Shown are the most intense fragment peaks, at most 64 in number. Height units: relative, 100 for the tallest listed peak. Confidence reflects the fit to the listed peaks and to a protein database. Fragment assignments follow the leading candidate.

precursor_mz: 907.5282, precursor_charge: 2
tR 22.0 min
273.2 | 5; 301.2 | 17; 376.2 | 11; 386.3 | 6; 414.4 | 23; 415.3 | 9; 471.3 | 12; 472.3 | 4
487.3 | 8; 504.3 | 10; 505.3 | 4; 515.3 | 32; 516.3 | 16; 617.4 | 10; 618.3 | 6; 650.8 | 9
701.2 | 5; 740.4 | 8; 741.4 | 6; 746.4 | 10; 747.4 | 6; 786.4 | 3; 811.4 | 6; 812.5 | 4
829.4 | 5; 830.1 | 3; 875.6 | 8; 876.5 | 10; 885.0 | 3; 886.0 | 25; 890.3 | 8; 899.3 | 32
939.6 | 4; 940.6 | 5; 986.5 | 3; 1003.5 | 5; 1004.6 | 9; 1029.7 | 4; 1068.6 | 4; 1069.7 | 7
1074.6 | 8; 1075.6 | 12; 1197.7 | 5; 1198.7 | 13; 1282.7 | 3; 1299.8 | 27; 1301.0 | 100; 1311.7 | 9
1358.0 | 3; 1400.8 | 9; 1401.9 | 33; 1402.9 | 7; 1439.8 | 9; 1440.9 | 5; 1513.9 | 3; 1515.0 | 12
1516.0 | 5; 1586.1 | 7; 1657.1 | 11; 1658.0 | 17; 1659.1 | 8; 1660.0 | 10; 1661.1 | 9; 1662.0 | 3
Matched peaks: a1 (273.2), b1 (301.2), y1 (376.2), a2 (386.3), b2 (414.4), a3 or y2-17 (487.3), y2 (504.3), y2 iso1 (505.3), b3 (515.3), y3 (617.4), y9(2+) (650.8), b5 (740.4), y4 (746.4), b6 (811.4), y5 (875.6), b7 (939.6), y6-17 (986.5), y6 (1003.5), b8 (1068.6), y7 (1074.6), b9 (1197.7), y9 (1299.8), y10 (1400.8), y11 (1513.9)
Putative peptide: (+229.16)-AITPQAQEELQK(+229.16) (confidence 99%)
Modifications: a TMT 6/10/11-plex tag on the N-terminus and a TMT 6/10/11-plex tag on K12; Formula: C74[13C]8H138N18[15N]2O25; Monoisotopic mass: 1813.0351 Da; Explained intensity: 34%; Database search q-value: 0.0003; Source protein: A-kinase anchor protein 12 (AKAP12, Q02952); Order not fixed by the main ion series: P4-Q5

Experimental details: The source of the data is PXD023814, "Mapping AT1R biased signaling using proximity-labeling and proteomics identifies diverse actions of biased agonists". Material from Homo sapiens was analysed. Conditions of this sample: material: cells (streptavidin-enriched proximity-labeled proteins); genotype: doxycycline-inducible AT1R-APEX overexpression; extract: biotin-streptavidin enrichment; method: TMT multiplexed labeling, Orbitrap. The proteins were cleaved with trypsin. Fragmentation was carried out by CID. Fragment masses are of low resolution, good to about 0.5 m/z.